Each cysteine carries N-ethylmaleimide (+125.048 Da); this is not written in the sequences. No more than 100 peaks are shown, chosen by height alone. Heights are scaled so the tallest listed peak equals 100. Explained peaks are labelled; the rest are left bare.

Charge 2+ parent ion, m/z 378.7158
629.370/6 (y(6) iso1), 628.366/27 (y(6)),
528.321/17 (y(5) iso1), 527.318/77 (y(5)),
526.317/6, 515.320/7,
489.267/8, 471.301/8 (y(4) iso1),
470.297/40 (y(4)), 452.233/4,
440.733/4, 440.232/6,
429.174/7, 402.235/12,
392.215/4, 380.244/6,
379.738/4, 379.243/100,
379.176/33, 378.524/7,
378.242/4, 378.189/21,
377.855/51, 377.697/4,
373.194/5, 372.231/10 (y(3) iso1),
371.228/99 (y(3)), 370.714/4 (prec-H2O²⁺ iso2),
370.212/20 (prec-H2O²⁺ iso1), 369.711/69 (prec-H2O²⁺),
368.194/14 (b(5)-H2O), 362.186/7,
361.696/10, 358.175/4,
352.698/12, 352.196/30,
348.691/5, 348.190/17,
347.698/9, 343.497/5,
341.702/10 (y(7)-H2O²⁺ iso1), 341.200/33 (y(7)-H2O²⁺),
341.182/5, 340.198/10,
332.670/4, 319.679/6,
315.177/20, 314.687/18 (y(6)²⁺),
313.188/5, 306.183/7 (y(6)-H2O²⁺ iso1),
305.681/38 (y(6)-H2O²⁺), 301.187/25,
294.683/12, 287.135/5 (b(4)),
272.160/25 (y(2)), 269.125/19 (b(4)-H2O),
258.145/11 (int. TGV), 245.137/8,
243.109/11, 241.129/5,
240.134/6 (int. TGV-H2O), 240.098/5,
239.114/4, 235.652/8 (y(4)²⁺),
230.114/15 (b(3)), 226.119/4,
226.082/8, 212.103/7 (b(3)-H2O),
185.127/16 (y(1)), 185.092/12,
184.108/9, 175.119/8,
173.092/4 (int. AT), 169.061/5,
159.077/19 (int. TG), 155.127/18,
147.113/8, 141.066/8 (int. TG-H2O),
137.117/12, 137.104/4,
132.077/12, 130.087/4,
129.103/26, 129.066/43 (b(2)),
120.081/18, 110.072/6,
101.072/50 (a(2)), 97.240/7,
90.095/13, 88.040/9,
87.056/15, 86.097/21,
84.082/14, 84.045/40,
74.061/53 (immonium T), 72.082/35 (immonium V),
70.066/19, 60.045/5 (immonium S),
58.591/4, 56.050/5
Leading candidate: GATGVVSR(+10) - 0.99
Formula: C24[13C]6H55N7[15N]4O11 | Calculated mass: 755.4165 Da | Intensity explained: 50% | Bond coverage: 6 of 7 | Protein match: ATPase family AAA domain-containing protein 3A homolog (bor, Q9VEX6) | Position in protein: 272-279 | Organism: Drosophila melanogaster

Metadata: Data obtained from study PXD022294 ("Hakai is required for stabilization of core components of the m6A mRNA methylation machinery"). The sample was taken from Drosophila melanogaster. Sample details: strain: S2R+; material: cells; silac mix: Hakai knockdown (heavy) vs lacZ control knockdown (light), forward. Peptides were produced with trypsin as the protease. Data were collected with HCD fragmentation on Q Exactive Plus.